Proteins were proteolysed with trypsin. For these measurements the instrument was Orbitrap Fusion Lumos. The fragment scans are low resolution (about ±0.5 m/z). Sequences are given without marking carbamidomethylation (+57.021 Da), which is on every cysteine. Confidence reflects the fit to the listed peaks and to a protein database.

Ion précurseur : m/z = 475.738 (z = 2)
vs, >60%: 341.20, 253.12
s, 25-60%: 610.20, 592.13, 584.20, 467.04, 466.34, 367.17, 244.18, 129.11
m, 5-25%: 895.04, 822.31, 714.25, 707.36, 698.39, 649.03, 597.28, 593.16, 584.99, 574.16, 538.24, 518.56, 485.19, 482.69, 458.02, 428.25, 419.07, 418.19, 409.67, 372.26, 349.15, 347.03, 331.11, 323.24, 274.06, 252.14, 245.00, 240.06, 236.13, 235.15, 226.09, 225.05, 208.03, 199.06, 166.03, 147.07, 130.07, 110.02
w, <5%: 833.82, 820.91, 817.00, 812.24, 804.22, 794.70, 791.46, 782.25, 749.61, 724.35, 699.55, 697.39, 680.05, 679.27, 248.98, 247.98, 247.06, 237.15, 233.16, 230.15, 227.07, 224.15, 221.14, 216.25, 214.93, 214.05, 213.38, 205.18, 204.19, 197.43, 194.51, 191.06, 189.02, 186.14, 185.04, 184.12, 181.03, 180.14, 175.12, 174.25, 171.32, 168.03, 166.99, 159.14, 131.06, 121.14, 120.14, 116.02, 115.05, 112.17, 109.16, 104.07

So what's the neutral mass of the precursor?
Applying (m/z − 1.00728) × 2 yields 949.461 Da.

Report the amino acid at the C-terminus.
Lysine, symbol K.

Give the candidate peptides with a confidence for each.
DHNVGSPPK
How sure: very strong
Competing matches: none close

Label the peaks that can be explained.
341.20 y3 | 253.12 b2 | 244.18 y2 | 610.20 b6 | 584.20 y6 | 129.11 y1-H2O | 367.17 b3 | 467.04 p-H2O++ | 147.07 y1 | 418.19 y8++ | 110.02 imm(H) | 698.39 y7 | 323.24 y3-H2O | 428.25 y4 | 225.05 a2 | 485.19 y5 | 349.15 b3-H2O | 707.36 b7 | 235.15 b2-H2O | 679.27 a7 | 699.55 y7 isotope

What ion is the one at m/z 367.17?
Peak at m/z 367.17, assigned b3: the first 3 residues (DHN), charge 1+.

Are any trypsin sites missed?
None were missed.

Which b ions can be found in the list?
b2, b3, b6 and b7.